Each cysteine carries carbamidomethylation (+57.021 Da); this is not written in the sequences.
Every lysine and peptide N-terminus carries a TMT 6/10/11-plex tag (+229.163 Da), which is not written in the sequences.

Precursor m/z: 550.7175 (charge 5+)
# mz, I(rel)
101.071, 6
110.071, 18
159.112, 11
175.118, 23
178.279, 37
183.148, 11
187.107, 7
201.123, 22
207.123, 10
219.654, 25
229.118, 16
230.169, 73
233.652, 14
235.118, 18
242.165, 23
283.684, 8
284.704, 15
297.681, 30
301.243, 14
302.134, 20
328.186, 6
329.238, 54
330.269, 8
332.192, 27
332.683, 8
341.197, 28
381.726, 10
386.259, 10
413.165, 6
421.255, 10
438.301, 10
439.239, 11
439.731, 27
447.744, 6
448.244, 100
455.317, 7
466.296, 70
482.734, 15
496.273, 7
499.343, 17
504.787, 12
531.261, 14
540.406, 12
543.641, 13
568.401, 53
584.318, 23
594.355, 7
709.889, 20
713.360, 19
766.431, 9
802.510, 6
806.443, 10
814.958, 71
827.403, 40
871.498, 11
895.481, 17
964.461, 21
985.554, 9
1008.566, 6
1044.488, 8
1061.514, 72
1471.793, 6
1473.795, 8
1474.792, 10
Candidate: VHQSVDLLPLKPHNEYVFR
Conf.: 99%
Monoisotopic mass: 2748.5481 Da | Cleavages seen: 17 of 18 | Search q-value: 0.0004 | Observed mass: 2748.551 Da | Peptide ends: one end was not made by the enzyme | Order not fixed by the main ion series: V17-F18
Explained peaks: 101.071 -> Imm-Q, 110.071 -> Imm-H, 159.112 -> int(SV-28), 175.118 -> y1, 187.107 -> int(SV), 201.123 -> int(DL-28), 207.123 -> int(PH-28), 229.118 -> int(DL), 230.169 -> cleaved tag, 233.652 -> b2^2+, 235.118 -> int(PH), 297.681 -> b3^2+, 301.243 -> a1, 302.134 -> int(SVD), 328.186 -> int(VDL), 329.238 -> b1, 332.192 -> b4-18^2+, 332.683 -> b4-17^2+, 341.197 -> b4^2+, 381.726 -> b5-18^2+, 421.255 -> y3, 438.301 -> a2, 439.239 -> b6-18^2+, 439.731 -> b6-17^2+, 448.244 -> b6^2+, 455.317 -> int(KP), 466.296 -> b2, 482.734 -> y7^2+, 496.273 -> b7-17^2+, 504.787 -> b7^2+, 531.261 -> y8^2+, 543.641 -> y11^3+, 568.401 -> int(PLK), 584.318 -> y4, 594.355 -> b3, 709.889 -> y9^2+, 713.360 -> y5, 766.431 -> y10^2+, 802.510 -> int(PLKPH), 806.443 -> y11-17^2+, 814.958 -> y11^2+, 827.403 -> y6, 871.498 -> y12^2+, 895.481 -> b6, 964.461 -> y7, 985.554 -> y14^2+, 1008.566 -> b7, 1044.488 -> y8-17, 1061.514 -> y8

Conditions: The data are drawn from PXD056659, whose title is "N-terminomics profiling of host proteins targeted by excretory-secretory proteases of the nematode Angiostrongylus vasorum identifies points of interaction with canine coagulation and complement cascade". The study's record names Canis lupus familiaris and Angiostrongylus vasorum. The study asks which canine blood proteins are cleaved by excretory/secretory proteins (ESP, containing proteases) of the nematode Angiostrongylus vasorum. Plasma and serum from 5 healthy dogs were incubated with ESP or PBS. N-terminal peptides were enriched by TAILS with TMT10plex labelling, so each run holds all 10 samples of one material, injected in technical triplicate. Sample details: material: plasma (citrate); health: healthy; tmt channels: Angiostrongylus vasorum ESP-treated and PBS control, 5 dogs each; extract: post-polymer N-terminal peptides (TAILS). Enzymatic digestion was performed using trypsin. Instrument: Orbitrap Fusion Lumos; fragmentation: HCD.